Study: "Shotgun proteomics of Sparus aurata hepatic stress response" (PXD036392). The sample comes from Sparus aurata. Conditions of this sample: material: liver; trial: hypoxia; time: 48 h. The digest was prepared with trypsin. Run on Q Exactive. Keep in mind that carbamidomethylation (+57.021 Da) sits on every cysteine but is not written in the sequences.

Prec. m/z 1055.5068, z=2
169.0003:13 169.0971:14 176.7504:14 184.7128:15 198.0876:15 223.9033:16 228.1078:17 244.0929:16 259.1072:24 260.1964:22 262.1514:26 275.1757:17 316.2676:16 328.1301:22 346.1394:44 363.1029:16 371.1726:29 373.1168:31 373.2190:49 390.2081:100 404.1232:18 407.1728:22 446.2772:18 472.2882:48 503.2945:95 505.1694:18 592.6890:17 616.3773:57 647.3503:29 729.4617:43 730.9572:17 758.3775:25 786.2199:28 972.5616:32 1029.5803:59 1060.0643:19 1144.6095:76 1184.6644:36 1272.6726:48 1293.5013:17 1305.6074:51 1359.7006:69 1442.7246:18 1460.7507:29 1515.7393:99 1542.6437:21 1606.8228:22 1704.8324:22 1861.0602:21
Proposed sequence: VFCDQTSQN[Deamidated]GGWLLIQSR - 99%
Chemical formula: C91H140N26O30S
Bonds covered: 12 of 17
Organism: Sparus aurata
Peak identities: 244.0929: DQ internal; 262.1514: y2+; 390.2081: y3+; 404.1232: CDQ internal; 407.1728: b3+; 503.2945: y4+; 505.1694: CDQT internal; 616.3773: y5+; 729.4617: y6+; 972.5616: y8+; 1029.5803: y9+; 1144.6095: y10+; 1272.6726: y11+; 1359.7006: y12+; 1442.7246: y13-H2O+; 1460.7507: y13+